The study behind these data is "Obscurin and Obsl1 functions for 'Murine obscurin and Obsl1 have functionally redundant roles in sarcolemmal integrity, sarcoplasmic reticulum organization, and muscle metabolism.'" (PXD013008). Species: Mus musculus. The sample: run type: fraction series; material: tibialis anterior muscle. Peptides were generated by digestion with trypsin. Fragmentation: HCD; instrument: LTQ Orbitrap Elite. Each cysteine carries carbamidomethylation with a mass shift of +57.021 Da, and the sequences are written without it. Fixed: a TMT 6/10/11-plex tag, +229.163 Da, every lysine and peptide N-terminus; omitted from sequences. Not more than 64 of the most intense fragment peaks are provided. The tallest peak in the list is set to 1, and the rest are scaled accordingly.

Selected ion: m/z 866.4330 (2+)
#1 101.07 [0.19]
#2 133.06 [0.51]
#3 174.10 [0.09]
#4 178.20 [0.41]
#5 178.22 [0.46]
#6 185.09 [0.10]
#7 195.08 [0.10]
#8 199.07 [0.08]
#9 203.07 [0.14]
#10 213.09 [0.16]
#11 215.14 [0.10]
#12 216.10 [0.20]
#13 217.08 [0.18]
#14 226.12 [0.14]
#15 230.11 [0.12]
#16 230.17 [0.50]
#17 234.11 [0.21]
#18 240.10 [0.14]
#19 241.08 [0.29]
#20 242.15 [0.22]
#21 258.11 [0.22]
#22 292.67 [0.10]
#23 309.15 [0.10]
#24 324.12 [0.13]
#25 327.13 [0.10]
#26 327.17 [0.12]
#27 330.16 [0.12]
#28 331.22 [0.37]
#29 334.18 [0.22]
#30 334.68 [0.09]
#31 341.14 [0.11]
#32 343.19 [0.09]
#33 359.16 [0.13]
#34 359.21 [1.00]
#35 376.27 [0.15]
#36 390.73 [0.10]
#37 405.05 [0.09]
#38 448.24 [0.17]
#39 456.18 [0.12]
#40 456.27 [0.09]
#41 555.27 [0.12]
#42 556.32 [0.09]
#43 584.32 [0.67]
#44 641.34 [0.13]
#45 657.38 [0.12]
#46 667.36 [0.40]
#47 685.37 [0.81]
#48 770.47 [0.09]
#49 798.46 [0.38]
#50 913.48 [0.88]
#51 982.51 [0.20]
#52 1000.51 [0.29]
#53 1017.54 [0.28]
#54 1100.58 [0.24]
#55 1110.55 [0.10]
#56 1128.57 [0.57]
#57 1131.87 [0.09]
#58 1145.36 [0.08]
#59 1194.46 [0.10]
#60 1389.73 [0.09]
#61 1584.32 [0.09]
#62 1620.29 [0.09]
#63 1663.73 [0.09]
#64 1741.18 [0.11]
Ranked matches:
1. EPQTLDSQIQETN (0.99)
Chemical formula: C69[13C]4H119N18[15N]O29
Calculated mass: 1730.8526 Da
Precursor mass error: -0.6 ppm
Share of listed intensity explained: 67%
Bond coverage: 10 of 12
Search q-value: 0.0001
Residues whose order the peaks leave open: I9-E11
Annotation:
#1 101.07 [0.19] = immonium Q
#2 133.06 [0.51] = y1
#3 174.10 [0.09] = ?
#4 178.20 [0.41] = ?
#5 178.22 [0.46] = ?
#6 185.09 [0.10] = ?
#7 195.08 [0.10] = ?
#8 199.07 [0.08] = ?
#9 203.07 [0.14] = int(DS)
#10 213.09 [0.16] = ?
#11 215.14 [0.10] = int(TL)
#12 216.10 [0.20] = y2-H2O
#13 217.08 [0.18] = y2-NH3
#14 226.12 [0.14] = int(PQ)
#15 230.11 [0.12] = int(QT)
#16 230.17 [0.50] = cleaved tag
#17 234.11 [0.21] = y2
#18 240.10 [0.14] = int(QE-H2O)
#19 241.08 [0.29] = ?
#20 242.15 [0.22] = int(QI)
#21 258.11 [0.22] = int(QE)
#22 292.67 [0.10] = ?
#23 309.15 [0.10] = ?
#24 324.12 [0.13] = ?
#25 327.13 [0.10] = ?
#26 327.17 [0.12] = int(PQT)
#27 330.16 [0.12] = int(TLD)
#28 331.22 [0.37] = a1
#29 334.18 [0.22] = ?
#30 334.68 [0.09] = ?
#31 341.14 [0.11] = ?
#32 343.19 [0.09] = ?
#33 359.16 [0.13] = int(QET)
#34 359.21 [1.00] = b1
#35 376.27 [0.15] = ?
#36 390.73 [0.10] = ?
#37 405.05 [0.09] = ?
#38 448.24 [0.17] = ?
#39 456.18 [0.12] = ?
#40 456.27 [0.09] = b2
#41 555.27 [0.12] = int(PQTLD)
#42 556.32 [0.09] = a3
#43 584.32 [0.67] = b3
#44 641.34 [0.13] = ?
#45 657.38 [0.12] = a4
#46 667.36 [0.40] = b4-H2O
#47 685.37 [0.81] = b4
#48 770.47 [0.09] = ?
#49 798.46 [0.38] = b5
#50 913.48 [0.88] = b6
#51 982.51 [0.20] = b7-H2O
#52 1000.51 [0.29] = b7
#53 1017.54 [0.28] = ?
#54 1100.58 [0.24] = a8
#55 1110.55 [0.10] = ?
#56 1128.57 [0.57] = b8
#57 1131.87 [0.09] = ?
#58 1145.36 [0.08] = ?
#59 1194.46 [0.10] = ?
#60 1389.73 [0.09] = ?
#61 1584.32 [0.09] = ?
#62 1620.29 [0.09] = ?
#63 1663.73 [0.09] = ?
#64 1741.18 [0.11] = ?